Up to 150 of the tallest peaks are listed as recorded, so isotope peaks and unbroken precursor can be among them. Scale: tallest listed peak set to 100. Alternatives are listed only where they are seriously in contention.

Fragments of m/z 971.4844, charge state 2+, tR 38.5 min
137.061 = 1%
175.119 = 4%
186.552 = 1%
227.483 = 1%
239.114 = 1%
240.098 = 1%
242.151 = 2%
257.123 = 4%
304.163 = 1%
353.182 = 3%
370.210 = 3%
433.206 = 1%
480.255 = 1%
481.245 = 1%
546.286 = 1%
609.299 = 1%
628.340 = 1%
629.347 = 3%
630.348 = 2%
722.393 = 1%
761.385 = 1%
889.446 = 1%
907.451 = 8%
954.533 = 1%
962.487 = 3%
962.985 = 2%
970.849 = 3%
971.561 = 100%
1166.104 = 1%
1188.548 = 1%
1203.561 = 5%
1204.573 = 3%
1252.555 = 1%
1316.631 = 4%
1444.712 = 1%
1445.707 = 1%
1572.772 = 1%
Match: QQLQQLGEQQSQLEER
Confidence: confident, 99%
Modified residues: none; Elemental formula: C79H132N26O31; Calculated monoisotopic mass: 1940.9552 Da; Intensity explained: 31%; Protein: Membrane protein (MXAN_6594, Q1CY09); Residues: 891-906; Measured neutral mass: 1940.954 Da; Stretches of unproven order: G7-Q9, S11-Q12
Peak assignments:
907.451  y15^2
1203.561  y10
257.123  b2
1316.631  y11
175.119  y1
353.182  b3-NH3
370.210  b3
962.487  prec-H2O^2
1204.573  y10 iso1
242.151  int QL
962.985  prec-H2O^2 iso1
609.299  b5-NH3
761.385  y6
1444.712  y12
1572.772  y13
1445.707  y12 iso1
480.255  b4-H2O
304.163  y2
240.098  b2-NH3
239.114  b2-H2O
889.446  y7
722.393  b6-NH3
481.245  b4-NH3
433.206  y3
546.286  y4

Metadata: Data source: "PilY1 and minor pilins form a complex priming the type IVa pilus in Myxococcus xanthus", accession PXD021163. The sample comes from Myxococcus xanthus DK 1622. The sample: strain: DK1622 derivative. The proteins underwent trypsin digestion. Source instrument: Q Exactive.